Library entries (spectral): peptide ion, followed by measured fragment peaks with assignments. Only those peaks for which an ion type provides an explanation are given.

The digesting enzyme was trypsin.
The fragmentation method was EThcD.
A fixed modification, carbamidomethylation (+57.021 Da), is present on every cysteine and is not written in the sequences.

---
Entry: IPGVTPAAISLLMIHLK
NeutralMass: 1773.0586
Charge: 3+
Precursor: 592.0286
mzs: [244.1779, 384.2599, 582.3598, 653.3962, 695.9086, 696.4088, 738.4441, 822.9951, 823.4985, 851.5282, 924.5511, 1122.6803, 1150.7123, 1193.7186, 1281.7577, 1282.7595, 1391.8127, 1392.8252, 1394.8390, 1395.8369, 1531.9015, 1532.9038]
intensities: [335, 999, 790, 437, 569, 601, 326, 516, 609, 781, 832, 549, 316, 603, 342, 472, 628, 727, 455, 499, 614, 665]
label: ["z2", "c4", "c6", "c7", "y13-NH3^2", "z13^2", "z6", "c16^2", "c16^2 isotope", "z7", "c10", "z10", "c12", "z11", "c13", "c13 isotope", "z13", "z13+H", "c14", "c14 isotope", "c15", "c15 isotope"]
Chance of being right: 0.99